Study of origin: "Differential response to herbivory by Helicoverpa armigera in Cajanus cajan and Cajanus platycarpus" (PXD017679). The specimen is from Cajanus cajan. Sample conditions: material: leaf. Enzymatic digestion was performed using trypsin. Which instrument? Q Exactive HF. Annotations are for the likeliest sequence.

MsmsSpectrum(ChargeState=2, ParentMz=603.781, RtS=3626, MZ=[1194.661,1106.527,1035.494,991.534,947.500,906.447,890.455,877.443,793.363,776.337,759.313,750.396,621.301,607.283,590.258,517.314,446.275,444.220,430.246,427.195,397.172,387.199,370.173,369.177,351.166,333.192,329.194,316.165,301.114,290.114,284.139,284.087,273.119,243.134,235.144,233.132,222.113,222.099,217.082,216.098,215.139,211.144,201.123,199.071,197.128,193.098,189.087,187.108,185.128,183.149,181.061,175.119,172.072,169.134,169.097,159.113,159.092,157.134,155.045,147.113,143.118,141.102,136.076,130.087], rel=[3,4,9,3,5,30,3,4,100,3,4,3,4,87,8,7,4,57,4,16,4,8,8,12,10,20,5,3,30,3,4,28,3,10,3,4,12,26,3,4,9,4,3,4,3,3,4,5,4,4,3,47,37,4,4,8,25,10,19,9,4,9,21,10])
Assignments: 136.076 [Y immonium]; 155.045 [b(2)-NH3]; 159.092 [W immonium]; 172.072 [b(2)]; 175.119 [y(1)]; 215.139 [int(EL-CO)]; 243.134 [int(EL)]; 273.119 [a(3)]; 284.087 [b(3)-NH3]; 301.114 [b(3)]; 370.173 [y(3)-NH3]; 387.199 [y(3)]; 397.172 [b(4)-NH3]; 427.195 [y(4)-NH3]; 444.220 [y(4)]; 590.258 [y(5)-NH3]; 607.283 [y(5)]; 776.337 [y(6)-NH3]; 793.363 [y(6)]; 906.447 [y(7)]; 1035.494 [y(8)]
Match: GNELWYGPDR
Confidence: high, 99%
Other possibilities: nothing close
Mods: none
Elemental formula: C54H75N15O17
Share of listed intensity explained: 69%
Bonds covered: 7 of 9
Termini: one end was not made by the enzyme
Residues whose order the peaks leave open: G1-N2, P8-D9